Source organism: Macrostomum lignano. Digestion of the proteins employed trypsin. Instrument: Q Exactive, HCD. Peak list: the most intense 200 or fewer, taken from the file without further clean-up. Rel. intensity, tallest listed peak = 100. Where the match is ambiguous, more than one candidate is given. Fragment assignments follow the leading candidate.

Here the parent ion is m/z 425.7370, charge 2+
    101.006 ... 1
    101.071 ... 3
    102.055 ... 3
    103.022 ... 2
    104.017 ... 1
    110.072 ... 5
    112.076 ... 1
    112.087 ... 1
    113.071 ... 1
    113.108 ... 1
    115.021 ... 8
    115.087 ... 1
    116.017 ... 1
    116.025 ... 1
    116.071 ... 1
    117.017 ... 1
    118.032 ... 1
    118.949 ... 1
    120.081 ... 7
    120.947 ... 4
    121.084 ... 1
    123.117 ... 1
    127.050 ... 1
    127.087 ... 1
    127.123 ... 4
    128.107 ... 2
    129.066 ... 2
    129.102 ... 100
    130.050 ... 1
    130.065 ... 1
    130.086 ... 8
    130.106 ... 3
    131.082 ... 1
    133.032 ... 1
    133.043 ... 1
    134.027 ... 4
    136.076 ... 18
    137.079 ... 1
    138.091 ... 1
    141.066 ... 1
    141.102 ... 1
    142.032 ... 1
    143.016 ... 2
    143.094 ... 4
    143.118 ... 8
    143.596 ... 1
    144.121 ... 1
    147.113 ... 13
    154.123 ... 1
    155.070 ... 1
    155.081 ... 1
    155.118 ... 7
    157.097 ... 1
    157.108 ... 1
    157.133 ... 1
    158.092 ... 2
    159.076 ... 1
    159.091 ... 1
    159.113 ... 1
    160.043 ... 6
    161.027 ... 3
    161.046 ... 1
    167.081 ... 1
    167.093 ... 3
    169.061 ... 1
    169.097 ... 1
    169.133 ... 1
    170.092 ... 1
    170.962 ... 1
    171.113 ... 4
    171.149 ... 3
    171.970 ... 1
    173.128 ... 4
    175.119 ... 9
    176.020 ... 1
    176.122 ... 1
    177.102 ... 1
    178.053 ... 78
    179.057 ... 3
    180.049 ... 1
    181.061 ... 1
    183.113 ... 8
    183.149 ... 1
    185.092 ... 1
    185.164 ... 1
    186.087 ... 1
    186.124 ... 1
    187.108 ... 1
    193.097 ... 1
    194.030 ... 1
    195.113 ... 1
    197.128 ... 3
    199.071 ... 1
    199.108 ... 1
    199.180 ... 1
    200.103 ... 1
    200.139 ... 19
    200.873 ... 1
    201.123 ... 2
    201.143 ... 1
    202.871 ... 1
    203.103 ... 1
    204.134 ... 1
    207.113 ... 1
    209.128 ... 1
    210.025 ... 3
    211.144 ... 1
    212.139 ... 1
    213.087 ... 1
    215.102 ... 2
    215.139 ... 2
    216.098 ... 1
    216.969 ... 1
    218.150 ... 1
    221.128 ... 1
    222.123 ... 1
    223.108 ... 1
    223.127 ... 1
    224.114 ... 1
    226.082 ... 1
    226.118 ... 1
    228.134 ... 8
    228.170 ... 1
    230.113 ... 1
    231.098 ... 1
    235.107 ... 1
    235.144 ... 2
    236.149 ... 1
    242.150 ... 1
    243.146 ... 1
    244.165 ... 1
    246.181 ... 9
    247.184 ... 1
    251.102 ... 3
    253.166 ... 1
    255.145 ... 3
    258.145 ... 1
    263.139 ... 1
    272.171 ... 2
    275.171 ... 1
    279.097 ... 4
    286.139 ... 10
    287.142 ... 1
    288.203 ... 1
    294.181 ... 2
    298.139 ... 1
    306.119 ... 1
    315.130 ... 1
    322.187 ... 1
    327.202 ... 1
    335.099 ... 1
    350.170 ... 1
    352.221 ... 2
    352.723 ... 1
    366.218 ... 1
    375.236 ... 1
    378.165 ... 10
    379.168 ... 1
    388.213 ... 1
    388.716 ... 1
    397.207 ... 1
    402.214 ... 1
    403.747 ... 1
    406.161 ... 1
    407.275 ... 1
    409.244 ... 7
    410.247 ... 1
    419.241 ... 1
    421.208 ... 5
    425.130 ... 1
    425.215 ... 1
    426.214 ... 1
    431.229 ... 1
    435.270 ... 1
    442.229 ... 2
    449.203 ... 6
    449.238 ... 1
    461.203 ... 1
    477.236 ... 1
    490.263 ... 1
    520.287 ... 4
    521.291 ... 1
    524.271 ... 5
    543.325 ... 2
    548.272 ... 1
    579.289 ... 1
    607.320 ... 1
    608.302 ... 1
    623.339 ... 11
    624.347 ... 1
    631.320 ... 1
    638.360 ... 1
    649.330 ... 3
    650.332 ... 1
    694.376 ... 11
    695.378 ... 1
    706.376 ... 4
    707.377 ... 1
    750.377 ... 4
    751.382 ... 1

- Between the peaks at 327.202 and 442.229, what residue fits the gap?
  The gap comes to 115.027. The residue that fits is aspartate (D), residue mass 115.027.

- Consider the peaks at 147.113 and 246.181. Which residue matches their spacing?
  It works out to 99.068, which fits valine (V) (residue mass 99.068).

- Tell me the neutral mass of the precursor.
  849.459 Da, the result of (m/z minus 1.00728) times 2.

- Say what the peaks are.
  147.113 y1, 246.181 y2, 409.244 y3, 524.271 y4, 623.339 y5, 694.376 y6, 157.097 b1, 228.134 b2, 327.202 b3, 442.229 b4, 130.086 y1-NH3, 228.170 y2-H2O, 129.102 a1, 200.139 a2, 143.118 internal-AV-CO, 171.113 internal-AV, 187.108 internal-VD-CO, 215.102 internal-VD, 235.144 internal-YV-CO, 251.102 internal-DY-CO, 263.139 internal-YV, 279.097 internal-DY, 286.139 internal-AVD, 378.165 internal-VDY, 449.203 internal-AVDY, 477.236 internal-VDYV, 136.076 Y immonium, 137.079 Y immonium+i, 144.121 internal-AV-CO+i, 201.143 a2+i, 247.184 y2+i, 287.142 internal-AVD+i, 379.168 internal-VDY+i, 410.247 y3+i, 624.347 y5+i, 695.378 y6+i

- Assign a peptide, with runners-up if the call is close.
    [Carbamidomethyl]-VAVDYVK	very likely, 90%

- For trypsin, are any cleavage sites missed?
  No site was missed.